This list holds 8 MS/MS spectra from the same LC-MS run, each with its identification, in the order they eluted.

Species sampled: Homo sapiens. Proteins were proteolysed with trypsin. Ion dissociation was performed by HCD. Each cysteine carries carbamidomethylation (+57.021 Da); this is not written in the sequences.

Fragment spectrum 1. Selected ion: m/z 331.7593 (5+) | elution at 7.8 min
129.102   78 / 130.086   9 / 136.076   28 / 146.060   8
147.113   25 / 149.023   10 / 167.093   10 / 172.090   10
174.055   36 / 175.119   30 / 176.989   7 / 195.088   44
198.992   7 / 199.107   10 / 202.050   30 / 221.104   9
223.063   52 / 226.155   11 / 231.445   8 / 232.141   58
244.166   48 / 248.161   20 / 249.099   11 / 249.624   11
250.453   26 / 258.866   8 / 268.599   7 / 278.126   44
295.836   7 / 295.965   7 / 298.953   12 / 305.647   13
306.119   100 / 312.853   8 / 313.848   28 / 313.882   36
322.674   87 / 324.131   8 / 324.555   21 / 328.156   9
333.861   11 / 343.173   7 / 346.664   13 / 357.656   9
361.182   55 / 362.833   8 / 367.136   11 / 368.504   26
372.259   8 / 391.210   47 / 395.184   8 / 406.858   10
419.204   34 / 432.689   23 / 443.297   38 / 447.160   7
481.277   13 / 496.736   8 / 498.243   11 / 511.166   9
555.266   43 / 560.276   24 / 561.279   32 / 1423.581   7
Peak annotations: y1 +R at 175.119 | y2 +G at 232.141 | y3 +E at 361.182 | y4 +H at 498.243 | y4^2 at 249.624 | y5 +G at 555.266 | y6^2 +H at 346.664 | y6^3 at 231.445 | y7^3 +G at 250.453 | y8^2 +D at 432.689 | y9^2 +K at 496.736 | y11^3 +PE at 406.858 | b3 +EGH at 324.131 | y3-H2O at 343.173 | y3-H2O^2 at 172.090 | b3-H2O at 306.119 | b4-H2O at 419.204 | precursor-H2O^5 at 328.156 | int DGHG at 367.136
Ranked matches:
1. EGHLPEKDGHGHEGR	99%
Share of listed intensity explained: 33%
Protein's organism: Homo sapiens
Neutral mass: 1653.760 Da

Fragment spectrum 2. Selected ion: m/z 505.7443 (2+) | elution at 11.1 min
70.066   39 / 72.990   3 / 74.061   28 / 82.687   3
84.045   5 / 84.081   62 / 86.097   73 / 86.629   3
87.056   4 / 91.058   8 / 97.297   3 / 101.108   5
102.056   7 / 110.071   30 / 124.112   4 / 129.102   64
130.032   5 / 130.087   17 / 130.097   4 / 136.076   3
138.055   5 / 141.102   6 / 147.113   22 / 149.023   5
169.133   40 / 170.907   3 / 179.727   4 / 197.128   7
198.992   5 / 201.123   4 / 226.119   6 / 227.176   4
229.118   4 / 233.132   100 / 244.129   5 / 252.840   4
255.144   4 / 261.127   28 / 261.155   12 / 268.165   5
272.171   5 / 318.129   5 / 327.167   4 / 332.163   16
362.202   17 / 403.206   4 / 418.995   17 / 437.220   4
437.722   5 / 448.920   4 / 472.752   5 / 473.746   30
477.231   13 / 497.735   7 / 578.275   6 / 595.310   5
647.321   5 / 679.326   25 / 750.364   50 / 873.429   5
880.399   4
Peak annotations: y1 +K at 147.113 | y2 +N at 261.155 | y3 +T at 362.202 | y4 +D at 477.231 | y5 +T at 578.275 | y6 +T at 679.326 | y7 +A at 750.364 | b2 +M[+15.9949]L at 261.127 | b3 +A at 332.163 | y1-H2O at 129.102 | y1-NH3 at 130.087 | y2-NH3 at 244.129 | b2-CH4SO at 197.128 | b3-CH4SO at 268.165 | a2 at 233.132 | precursor-CH4SO^2 at 473.746 | int TTD at 318.129 | immonium T at 74.061 | immonium K-NH3 at 84.081 | immonium L/I at 86.097 | immonium N at 87.056 | immonium K at 101.108
Ranked matches:
1. M[+15.9949]LATTDTNK	99%
Share of listed intensity explained: 68%
Protein's organism: Homo sapiens
Neutral mass: 1009.474 Da

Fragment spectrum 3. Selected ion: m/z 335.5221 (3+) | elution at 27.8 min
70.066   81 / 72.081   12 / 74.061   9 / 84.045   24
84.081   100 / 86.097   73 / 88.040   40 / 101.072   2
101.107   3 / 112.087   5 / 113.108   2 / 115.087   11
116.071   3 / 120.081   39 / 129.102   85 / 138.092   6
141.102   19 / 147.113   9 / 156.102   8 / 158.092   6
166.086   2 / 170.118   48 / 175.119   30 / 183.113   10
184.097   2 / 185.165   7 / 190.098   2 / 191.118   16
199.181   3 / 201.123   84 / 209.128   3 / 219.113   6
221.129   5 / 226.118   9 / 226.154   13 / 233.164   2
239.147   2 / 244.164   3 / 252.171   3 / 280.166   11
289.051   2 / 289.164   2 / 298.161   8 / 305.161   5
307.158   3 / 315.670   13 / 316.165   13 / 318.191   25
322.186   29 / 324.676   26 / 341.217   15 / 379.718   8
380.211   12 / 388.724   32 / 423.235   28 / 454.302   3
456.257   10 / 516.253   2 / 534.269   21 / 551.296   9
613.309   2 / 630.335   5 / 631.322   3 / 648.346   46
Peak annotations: y1 +R at 175.119 | y2 +F at 322.186 | y3 +T at 423.235 | y4 +Q at 551.296 | y5 +P at 648.346 | y5^2 at 324.676 | y6^2 +K at 388.724 | y1-NH3 at 158.092 | y2-NH3 at 305.161 | y4-NH3 at 534.269 | y5-H2O at 630.335 | y5-NH3 at 631.322 | y5-H2O^2 at 315.670 | y5-NH3^2 at 316.165 | y6-H2O^2 at 379.718 | y6-NH3^2 at 380.211 | a1 at 88.040 | a2 at 201.123 | int PQ at 226.118 | int KP at 226.154 | immonium P at 70.066 | immonium T at 74.061 | immonium Q-NH3 at 84.045 | immonium K-NH3 at 84.081 | immonium L/I at 86.097 | immonium Q at 101.072 | immonium K at 101.107 | immonium R-NH3 at 112.087 | immonium F at 120.081
Ranked matches:
1. DLKPQTFR	99%
Share of listed intensity explained: 69%
Protein's organism: Homo sapiens
Neutral mass: 1003.544 Da

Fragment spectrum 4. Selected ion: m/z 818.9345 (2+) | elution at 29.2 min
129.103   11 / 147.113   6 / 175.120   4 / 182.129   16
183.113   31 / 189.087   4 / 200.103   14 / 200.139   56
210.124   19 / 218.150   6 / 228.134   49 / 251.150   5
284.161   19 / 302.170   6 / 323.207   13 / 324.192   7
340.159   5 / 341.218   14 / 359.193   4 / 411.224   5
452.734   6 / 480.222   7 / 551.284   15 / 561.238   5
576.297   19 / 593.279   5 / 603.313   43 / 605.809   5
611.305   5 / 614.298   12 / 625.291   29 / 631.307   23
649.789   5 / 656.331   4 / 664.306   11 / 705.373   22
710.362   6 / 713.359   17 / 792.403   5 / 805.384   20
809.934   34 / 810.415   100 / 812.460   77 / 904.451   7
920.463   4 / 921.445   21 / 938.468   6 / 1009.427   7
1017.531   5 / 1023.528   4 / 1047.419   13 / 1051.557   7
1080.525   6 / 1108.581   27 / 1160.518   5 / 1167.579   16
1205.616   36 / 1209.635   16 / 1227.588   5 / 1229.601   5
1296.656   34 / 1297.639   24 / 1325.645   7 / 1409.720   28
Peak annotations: y1 +K at 147.113 | y2 +A at 218.150 | y6 at 576.297 | y7 +H at 713.359 | y8 +P at 810.415 | y9 +Q at 938.468 | y10 +I at 1051.557 | y11 +G at 1108.581 | y13 +ST at 1296.656 | y14^2 +I at 705.373 | b2 +QV at 228.134 | b3 +I at 341.218 | b14^2 at 710.362 | y1-H2O at 129.103 | y8-H2O at 792.403 | y9-H2O at 920.463 | y9-NH3 at 921.445 | b2-H2O at 210.124 | b3-H2O at 323.207 | b3-NH3 at 324.192 | b4-NH3 at 411.224 | b11-NH3^2 at 551.284 | a2 at 200.139 | precursor-H2O^2 at 809.934 | int ST at 189.087 | int IST-H2O at 284.161 | int IST at 302.170 | int ISTG at 359.193
Ranked matches:
1. QVISTGIQPHGETAAK	99%
Share of listed intensity explained: 51%
Protein's organism: Homo sapiens
Neutral mass: 1635.854 Da

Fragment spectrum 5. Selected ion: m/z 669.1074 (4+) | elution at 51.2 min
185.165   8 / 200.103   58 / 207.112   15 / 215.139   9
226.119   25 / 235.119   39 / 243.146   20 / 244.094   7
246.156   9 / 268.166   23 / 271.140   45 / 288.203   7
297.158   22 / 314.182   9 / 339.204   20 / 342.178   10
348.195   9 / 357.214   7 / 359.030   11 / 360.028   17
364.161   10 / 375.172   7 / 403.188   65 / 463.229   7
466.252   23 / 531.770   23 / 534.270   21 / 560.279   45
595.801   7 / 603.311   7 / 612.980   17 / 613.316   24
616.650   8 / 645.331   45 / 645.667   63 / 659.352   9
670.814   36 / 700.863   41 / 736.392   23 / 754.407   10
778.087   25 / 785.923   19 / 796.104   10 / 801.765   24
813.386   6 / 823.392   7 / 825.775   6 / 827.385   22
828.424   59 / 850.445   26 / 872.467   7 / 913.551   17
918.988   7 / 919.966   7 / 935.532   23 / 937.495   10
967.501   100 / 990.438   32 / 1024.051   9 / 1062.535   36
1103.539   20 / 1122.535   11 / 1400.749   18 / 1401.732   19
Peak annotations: y4 at 466.252 | y5 +H at 603.311 | y7 +PQ at 828.424 | y9 +PH at 1062.535 | y9^2 at 531.770 | y11^2 +GA at 595.801 | y13^2 +PL at 700.863 | y14^2 +A at 736.392 | y15^2 +V at 785.923 | y16^2 +E at 850.445 | y17^3 +H at 612.980 | y18^2 +P at 967.501 | y18^3 at 645.331 | y19^2 +L at 1024.051 | y21^3 +TL at 754.407 | y22^3 +A at 778.087 | y23^3 +A at 801.765 | b3 +AGA at 200.103 | b4 +A at 271.140 | b5 +A at 342.178 | a4 at 243.146 | a5 at 314.182 | int TL at 215.139 | int PQ at 226.119 | int PH at 235.119 | int VAP at 268.166 | int APLG at 339.204 | int AATL at 357.214 | int PHE at 364.161 | int PHEV at 463.229 | int PHEVA at 534.270 | y17^3+i at 613.316 | y18^3+i at 645.667
Ranked matches:
1. AGAAAATLLPHEVAPLGAPHPQHPHGR	99%
Share of listed intensity explained: 64%
Protein's organism: Homo sapiens
Neutral mass: 2672.400 Da

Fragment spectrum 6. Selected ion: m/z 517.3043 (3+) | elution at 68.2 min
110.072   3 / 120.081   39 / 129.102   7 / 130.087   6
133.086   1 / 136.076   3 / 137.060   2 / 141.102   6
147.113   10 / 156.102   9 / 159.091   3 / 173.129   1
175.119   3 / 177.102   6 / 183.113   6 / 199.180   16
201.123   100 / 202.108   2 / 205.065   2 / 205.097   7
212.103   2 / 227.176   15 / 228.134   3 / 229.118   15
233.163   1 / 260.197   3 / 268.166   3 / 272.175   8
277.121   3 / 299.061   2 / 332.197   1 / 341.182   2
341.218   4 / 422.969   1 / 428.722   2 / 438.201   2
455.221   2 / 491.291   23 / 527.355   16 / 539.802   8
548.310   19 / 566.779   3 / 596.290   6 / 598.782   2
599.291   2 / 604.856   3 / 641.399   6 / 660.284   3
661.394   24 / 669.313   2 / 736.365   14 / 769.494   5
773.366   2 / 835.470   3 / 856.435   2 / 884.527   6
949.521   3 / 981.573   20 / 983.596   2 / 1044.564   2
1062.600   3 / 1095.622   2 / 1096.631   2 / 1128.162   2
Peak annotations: y1 +K at 147.113 | y2 +I at 260.197 | y5 +PGL at 527.355 | y6 +N at 641.399 | y7 +K at 769.494 | y8 +D at 884.527 | y9 +P at 981.573 | y9^2 at 491.291 | y10 +N at 1095.622 | y10^2 at 548.310 | y11^2 +L at 604.856 | y12^2 +L at 661.394 | b2 +DI at 229.118 | y1-H2O at 129.102 | y1-NH3 at 130.087 | y10-NH3^2 at 539.802 | a2 at 201.123 | int IL-CO at 199.180 | int NP at 212.103 | int IL at 227.176 | int LN at 228.134 | int PGL at 268.166 | int PDK at 341.182 | int LLN at 341.218 | y10+i at 1096.631
Ranked matches:
1. DILLNPDKNPGLIK	99%
Share of listed intensity explained: 66%
Protein's organism: Homo sapiens
Neutral mass: 1548.891 Da

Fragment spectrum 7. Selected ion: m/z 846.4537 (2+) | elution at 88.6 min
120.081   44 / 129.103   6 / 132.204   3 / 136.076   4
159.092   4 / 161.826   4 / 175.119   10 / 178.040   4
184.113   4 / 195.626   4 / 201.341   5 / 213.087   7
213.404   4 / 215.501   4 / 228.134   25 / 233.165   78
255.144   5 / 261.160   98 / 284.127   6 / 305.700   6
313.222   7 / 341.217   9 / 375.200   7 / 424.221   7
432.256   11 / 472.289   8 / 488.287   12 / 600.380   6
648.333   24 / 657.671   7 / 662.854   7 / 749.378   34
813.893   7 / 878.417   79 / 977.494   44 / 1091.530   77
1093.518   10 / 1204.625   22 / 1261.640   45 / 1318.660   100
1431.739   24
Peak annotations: y1 +R at 175.119 | y4 +SGL at 432.256 | y6 +SE at 648.333 | y7 +T at 749.378 | y8 +Q[+0.9840] at 878.417 | y9 +V at 977.494 | y10 +N at 1091.530 | y11 +L at 1204.625 | y12 +G at 1261.640 | y13 +G at 1318.660 | y14 +I at 1431.739 | b2 +LF at 261.160 | b5 +IGG at 488.287 | a2 at 233.165 | int LN at 228.134 | int IGGL at 341.217 | int FIGG at 375.200 | immonium F at 120.081
Ranked matches:
1. LFIGGLNVQ[+0.9840]TSESGLR	99%
Share of listed intensity explained: 85%
Protein's organism: Homo sapiens
Neutral mass: 1690.893 Da

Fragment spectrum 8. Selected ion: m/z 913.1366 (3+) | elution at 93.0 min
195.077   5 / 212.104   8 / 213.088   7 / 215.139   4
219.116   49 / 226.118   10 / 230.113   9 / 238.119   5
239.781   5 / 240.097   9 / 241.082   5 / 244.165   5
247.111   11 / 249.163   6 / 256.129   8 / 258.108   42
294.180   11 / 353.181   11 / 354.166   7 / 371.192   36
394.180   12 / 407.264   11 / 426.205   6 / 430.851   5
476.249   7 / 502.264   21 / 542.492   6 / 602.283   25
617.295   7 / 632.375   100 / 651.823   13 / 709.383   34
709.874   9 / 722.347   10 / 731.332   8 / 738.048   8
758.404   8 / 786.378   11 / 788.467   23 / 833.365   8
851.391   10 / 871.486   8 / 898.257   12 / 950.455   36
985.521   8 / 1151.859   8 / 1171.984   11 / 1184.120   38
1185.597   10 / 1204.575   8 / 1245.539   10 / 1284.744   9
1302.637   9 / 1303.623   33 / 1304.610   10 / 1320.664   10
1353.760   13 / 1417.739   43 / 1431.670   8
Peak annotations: y2 +FK at 294.180 | y3 +I at 407.264 | y5 +PQ at 632.375 | y7 +GV at 788.467 | y13 at 1417.739 | y13^2 at 709.383 | b2 +QE at 258.108 | b3 +L at 371.192 | b2-H2O at 240.097 | b2-NH3 at 241.082 | b3-H2O at 353.181 | b3-NH3 at 354.166 | b11-H2O^2 at 602.283 | b12-H2O at 1302.637 | b12-NH3 at 1303.623 | b12-H2O^2 at 651.823 | a2 at 230.113 | int TL at 215.139 | int PQ at 226.118 | int PSA-H2O at 238.119 | int PSA at 256.129
Ranked matches:
1. QELPSALESHEVPGTLNM[+15.9949]GVPQIFK	90%
Share of listed intensity explained: 51%
Protein's organism: Homo sapiens
Neutral mass: 2736.388 Da